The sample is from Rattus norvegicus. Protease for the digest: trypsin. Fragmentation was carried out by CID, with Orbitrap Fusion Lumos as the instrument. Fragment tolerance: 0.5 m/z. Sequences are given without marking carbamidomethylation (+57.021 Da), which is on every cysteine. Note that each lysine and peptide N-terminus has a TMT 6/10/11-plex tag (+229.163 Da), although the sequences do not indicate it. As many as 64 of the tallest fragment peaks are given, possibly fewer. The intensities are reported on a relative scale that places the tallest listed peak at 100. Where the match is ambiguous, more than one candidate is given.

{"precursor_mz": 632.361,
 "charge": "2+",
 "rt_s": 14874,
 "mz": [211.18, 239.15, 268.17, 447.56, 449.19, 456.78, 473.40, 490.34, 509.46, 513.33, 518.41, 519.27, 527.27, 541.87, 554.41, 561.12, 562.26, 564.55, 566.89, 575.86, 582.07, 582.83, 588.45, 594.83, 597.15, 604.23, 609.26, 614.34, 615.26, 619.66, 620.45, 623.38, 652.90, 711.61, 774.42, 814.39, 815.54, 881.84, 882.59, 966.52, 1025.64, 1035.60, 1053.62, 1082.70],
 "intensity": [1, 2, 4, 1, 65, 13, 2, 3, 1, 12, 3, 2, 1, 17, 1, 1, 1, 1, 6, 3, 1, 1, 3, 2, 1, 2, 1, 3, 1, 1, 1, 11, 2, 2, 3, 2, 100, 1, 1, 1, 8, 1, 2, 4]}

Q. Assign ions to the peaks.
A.
m/z 239.15: y2
m/z 449.19: y4
m/z 774.42: y7
m/z 490.34: b2
m/z 815.54: b5
m/z 1025.64: b7
m/z 1082.70: b8
m/z 473.40: b2-NH3
m/z 623.38: precursor-H2O^2+

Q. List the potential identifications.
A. LFPDIPIGY 0.99